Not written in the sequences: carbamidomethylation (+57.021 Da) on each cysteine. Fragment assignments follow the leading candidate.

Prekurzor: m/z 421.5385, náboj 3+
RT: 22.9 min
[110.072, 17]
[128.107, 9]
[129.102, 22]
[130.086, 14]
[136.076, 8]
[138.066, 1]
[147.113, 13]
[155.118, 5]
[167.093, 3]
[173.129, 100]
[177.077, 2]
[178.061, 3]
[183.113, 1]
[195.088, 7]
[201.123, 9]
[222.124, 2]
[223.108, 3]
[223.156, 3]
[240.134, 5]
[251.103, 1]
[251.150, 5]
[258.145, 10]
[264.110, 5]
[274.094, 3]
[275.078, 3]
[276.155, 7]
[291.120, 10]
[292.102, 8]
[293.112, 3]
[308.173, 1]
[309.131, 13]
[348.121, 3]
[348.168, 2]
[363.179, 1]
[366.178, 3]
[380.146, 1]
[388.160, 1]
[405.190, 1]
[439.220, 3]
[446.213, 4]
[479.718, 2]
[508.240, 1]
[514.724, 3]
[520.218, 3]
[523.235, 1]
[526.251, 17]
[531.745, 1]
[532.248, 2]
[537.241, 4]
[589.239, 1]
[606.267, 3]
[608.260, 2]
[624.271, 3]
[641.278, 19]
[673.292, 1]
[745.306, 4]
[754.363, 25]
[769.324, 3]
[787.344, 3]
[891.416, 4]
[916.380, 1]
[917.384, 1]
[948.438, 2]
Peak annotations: 173.129 = a2 | 754.363 = y6 | 129.102 = y1-H2O | 641.278 = y5 | 526.251 = y4 | 110.072 = imm H | 130.086 = y1-NH3 | 147.113 = y1 | 309.131 = int. NGH | 258.145 = y2-H2O | 201.123 = b2 | 136.076 = imm Y | 276.155 = y2 | 195.088 = int. GH | 251.150 = int. HL | 446.213 = y7²⁺ | 891.416 = y7 | 439.220 = y3 | 366.178 = int. HLD | 223.108 = int. SY-CO | 223.156 = int. HL-CO | 167.093 = int. GH-CO | 293.112 = int. YE | 948.438 = y8 | 508.240 = y4-H2O | 308.173 = int. GHL | 183.113 = b2-H2O | 251.103 = int. SY | 380.146 = int. SYE | 531.745 = y9²⁺ | 523.235 = y9-NH3²⁺
Likeliest peptide: TVNGHLDSYEK (prob. 99%)
Modified residues: none
Chemical formula: C54H83N15O20
Calculated monoisotopic mass: 1261.5939 Da
Share of listed intensity explained: 76%
Backbone bonds with an ion: 9 of 10
Protein's organism: Homo sapiens
Neutral mass: 1261.594 Da

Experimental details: This one is from Homo sapiens. Enzyme: trypsin. Acquired with HCD fragmentation.